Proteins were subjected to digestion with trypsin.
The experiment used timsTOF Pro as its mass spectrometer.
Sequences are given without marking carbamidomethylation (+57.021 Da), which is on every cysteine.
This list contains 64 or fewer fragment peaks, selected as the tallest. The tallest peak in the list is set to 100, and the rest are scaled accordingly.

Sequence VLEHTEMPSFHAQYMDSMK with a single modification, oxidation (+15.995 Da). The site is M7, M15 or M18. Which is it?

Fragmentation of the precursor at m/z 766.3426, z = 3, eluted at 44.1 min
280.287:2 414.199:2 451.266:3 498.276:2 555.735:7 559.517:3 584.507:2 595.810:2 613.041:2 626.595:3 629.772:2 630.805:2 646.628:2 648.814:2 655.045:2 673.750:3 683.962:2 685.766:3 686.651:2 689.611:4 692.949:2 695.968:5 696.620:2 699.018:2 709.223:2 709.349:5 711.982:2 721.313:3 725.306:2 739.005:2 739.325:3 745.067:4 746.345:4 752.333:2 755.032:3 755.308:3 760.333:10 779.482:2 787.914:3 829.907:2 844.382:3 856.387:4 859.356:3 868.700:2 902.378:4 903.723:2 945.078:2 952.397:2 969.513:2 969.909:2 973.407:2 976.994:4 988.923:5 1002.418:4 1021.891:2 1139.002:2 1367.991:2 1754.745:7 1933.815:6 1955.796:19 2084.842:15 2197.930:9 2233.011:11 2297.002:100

The fragment evidence, y(9)++ at 555.735, b(7) at 856.387 and y(7) at 902.378, agrees with M7 but not with M15. Checked against y(9)++ at 555.735, b(7) at 856.387 and y(7) at 902.378: M7 fits, no fit for M18. The peptide is VLEHTEM[Oxidation]PSFHAQYMDSMK; the site is M7.

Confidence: 99%
Ions assigned: y(9)++ = 555.74, b(6) = 709.35, y(12)++ = 721.31, precursor-H2O+++ = 760.33, b(7) = 856.39, y(14)++ = 859.36, y(7) = 902.38, y(8) = 973.41, y(15)-CH4SO = 1754.75, y(16) = 1955.80, y(17) = 2084.84, y(18) = 2197.93, precursor = 2297.00